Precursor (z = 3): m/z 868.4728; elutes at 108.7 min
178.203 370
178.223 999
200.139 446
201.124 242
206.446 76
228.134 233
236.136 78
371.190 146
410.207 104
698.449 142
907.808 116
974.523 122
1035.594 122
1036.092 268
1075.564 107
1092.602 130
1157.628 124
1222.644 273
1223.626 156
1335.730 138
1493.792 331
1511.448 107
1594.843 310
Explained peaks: 974.52: y7 | 1075.56: y8 +T | 1222.64: y9 +F | 1335.73: y10 +L | 1493.79: y12 +GT | 1594.84: y13 +T | 228.13: b2 +NI | 1092.60: b10-H2O | 200.14: a2 | 371.19: LEQ internal
Top candidate: NILEQINALTGTLFTSK(+114.04)VLEER
Reliability: 0.90
Alternative assignments: none
Calculated mass: 2602.3966 Da
Backbone bonds with an ion: 7 of 21
Organism: Homo sapiens
Precursor neutral mass: 2602.397 Da
Stretches of unproven order: N1-I2, L3-L9, G11-T12, S16-R22

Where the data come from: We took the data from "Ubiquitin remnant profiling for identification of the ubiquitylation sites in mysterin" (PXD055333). The sample is from Homo sapiens. Conditions of this sample: strain: HEK293T; material: cells; genotype: mysterin RING finger mutant (H4014N) overexpression; extract: K-ε-GG ubiquitin remnant peptide enrichment. The digesting enzyme was trypsin. MS2 spectra: HCD, acquired on Orbitrap Fusion Lumos.